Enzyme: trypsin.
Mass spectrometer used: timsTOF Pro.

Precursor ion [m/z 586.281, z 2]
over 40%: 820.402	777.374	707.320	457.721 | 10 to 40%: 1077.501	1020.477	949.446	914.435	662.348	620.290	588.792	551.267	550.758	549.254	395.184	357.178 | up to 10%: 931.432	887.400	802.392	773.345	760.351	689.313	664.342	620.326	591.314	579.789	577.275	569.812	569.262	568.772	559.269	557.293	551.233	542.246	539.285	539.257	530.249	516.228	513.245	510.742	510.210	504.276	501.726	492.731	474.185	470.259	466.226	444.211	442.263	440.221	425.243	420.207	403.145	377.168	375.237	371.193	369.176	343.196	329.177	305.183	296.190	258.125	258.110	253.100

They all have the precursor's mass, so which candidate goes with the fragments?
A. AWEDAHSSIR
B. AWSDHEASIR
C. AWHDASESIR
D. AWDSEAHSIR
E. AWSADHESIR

AWHDASESIR (C). How many b and y ions match? 5 for A, 5 for B, 11 for C, 5 for D and 6 for E.

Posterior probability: 0.99
Fragment matches: y_3 = 375.237 | y_4 = 504.276 | y_5 = 591.314 | y_6 = 662.348 | y_7 = 777.374 | y_8 = 914.435 | y_8^2+ = 457.721 | y_9^2+ = 550.758 | b_2 = 258.125 | b_3 = 395.184 | b_4 = 510.210 | y_7-NH3 = 760.351 | y_9-NH3^2+ = 542.246 | b_3-H2O = 377.168 | prec-H2O^2+ = 577.275 | internal DASE = 403.145